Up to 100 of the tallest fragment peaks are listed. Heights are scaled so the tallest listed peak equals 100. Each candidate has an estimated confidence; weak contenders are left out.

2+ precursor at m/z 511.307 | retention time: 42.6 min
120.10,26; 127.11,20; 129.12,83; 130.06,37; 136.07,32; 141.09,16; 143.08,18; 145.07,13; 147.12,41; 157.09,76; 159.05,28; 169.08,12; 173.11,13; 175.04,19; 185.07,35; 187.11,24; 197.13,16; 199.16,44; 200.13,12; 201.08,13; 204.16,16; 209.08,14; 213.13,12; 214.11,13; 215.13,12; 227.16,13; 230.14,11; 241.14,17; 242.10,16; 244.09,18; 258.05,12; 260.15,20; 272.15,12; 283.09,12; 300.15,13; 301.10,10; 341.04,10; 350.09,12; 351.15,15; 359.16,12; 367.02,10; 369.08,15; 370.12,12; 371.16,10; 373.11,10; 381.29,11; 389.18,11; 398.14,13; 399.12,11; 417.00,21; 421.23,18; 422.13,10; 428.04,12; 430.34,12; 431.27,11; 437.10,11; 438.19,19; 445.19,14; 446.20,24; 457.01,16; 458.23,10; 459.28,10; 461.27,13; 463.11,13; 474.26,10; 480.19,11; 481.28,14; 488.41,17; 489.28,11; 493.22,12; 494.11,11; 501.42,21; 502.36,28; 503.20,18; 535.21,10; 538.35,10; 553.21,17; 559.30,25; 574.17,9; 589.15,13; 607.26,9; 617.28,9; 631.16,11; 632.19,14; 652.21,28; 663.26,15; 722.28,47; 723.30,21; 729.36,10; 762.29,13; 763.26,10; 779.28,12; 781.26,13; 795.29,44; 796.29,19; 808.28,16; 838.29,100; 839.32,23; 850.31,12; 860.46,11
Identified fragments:
| m/z | ion |
|---|---|
| 147.12 | y1 |
| 260.15 | y2 |
| 359.16 | y3 |
| 446.20 | y4 |
| 559.30 | y5 |
| 722.28 | y6 |
| 300.15 | b2 |
| 463.11 | b3 |
| 663.26 | b5 |
| 762.29 | b6 |
| 129.12 | y1-18 |
| 283.09 | b2-17 |
| 445.19 | b3-18 |
| 272.15 | a2 |
| 502.36 | precursor-18^2+ |
| 136.07 | immonium Y |
| 723.30 | y6 isotope |
Peptide candidates:
  [Carbamidomethyl]-NKYLSVLK, probability 0.75
  NK[Carbamidomethyl]YLSVLK, probability 0.10
  anything else, probability 0.15
Protein: protein disulfide-isomerase (A0A913WX66)
Organism: Exaiptasia diaphana

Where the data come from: Sample: Exaiptasia diaphana. The study asks how the identity of the dinoflagellate symbiont (native Breviolum minutum versus non-native Symbiodinium microadriaticum or Durusdinium trenchii) shapes the host proteome and metabolome response of the anemone Aiptasia to heat stress. Inoculated anemones were kept at control temperature or ramped to 32 °C, with 5 replicate jars per symbiont and temperature, and the host fraction was analysed. Recorded for this sample: material: host tissue fraction (symbionts removed). Protein digestion was performed with trypsin. MS/MS on Orbitrap Fusion Lumos, fragmentation by HCD. Fragment masses are of low resolution, good to about 0.5 m/z.